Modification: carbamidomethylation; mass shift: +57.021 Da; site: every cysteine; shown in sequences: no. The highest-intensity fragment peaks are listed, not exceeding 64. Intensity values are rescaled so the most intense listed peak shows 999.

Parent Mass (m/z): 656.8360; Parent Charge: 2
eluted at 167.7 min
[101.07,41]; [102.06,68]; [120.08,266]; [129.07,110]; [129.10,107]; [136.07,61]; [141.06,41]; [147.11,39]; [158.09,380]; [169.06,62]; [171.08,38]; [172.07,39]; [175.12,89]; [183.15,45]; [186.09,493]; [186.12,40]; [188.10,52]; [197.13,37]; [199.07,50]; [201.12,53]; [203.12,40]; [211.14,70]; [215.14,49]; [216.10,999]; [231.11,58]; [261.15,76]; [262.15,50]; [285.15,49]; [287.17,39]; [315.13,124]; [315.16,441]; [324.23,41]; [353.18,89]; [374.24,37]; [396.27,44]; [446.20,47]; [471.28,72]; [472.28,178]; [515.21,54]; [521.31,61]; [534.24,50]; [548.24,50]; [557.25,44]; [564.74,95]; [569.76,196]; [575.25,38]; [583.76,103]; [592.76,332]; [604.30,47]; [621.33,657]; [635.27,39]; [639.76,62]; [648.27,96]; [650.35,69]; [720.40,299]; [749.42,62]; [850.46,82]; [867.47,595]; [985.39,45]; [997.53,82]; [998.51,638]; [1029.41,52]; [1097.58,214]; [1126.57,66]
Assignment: TNVMFVPYVSR
Assignment confidence: secure, 99%
PTMs: none | Formula: C60H93N15O16S | Mass error: -5.4 ppm | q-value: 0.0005 | Measured neutral mass: 1311.657 Da | Residues whose order the peaks leave open: T1-N2, P7-V9
Ions assigned: b(2) = 216.10; y(5) = 621.33; y(8) = 998.51; y(7) = 867.47; b(3) = 315.16; y(1)-NH3 = 158.09; y(6) = 720.40; imm. F = 120.08; y(9) = 1097.58; y(1) = 175.12; imm. Y = 136.07; internal VM = 231.11; a(2) = 188.10; y(2) = 262.15; b(2)-NH3 = 199.07; b(4) = 446.20; y(5)-NH3 = 604.30; internal VM-CO = 203.12; a(3) = 287.17; internal VP = 197.13

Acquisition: Experimental condition: organism: Synechococcus; treatment: cyanophage infection. Proteins were subjected to digestion with trypsin. How were the spectra acquired? On Q Exactive, using HCD.